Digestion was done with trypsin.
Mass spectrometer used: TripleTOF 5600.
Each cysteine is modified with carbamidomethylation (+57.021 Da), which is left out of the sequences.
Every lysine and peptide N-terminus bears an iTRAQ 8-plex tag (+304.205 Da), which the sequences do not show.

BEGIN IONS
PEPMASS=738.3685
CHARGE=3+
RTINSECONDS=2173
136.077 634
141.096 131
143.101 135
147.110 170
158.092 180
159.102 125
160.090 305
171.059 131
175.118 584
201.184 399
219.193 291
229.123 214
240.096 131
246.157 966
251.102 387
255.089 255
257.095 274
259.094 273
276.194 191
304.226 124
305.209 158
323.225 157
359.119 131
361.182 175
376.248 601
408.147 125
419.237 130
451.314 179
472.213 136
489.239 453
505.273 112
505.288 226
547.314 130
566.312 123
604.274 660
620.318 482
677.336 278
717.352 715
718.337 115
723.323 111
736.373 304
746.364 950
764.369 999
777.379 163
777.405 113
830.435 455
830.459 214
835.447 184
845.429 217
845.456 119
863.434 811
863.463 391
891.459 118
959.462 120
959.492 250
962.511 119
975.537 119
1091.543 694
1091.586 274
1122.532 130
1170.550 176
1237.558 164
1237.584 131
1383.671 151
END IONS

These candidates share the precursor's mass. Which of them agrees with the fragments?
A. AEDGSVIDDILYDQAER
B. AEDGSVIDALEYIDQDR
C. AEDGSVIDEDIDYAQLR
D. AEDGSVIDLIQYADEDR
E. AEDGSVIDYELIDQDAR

E = AEDGSVIDYELIDQDAR. The matched b and y ions number 10 for A, 10 for B, 10 for C, 10 for D and 18 for E.

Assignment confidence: 99%
Peak identities: b5 (764.369); y2 (246.157); b5-H2O (746.364); b6 (863.434); y6 (717.352); b8 (1091.543); y5 (604.274); imm. Y (136.077); b1 (376.248); y1 (175.118); b3 (620.318); y7 (830.435); y4 (489.239); a5 (736.373); b4 (677.336); y8 (959.492); b2 (505.288); b6-H2O (845.429); a6 (835.447); y1-NH3 (158.092); y3 (361.182); y10 (1237.558); b10 (1383.671); y4-NH3 (472.213); int DQD (359.119); y9 (1122.532)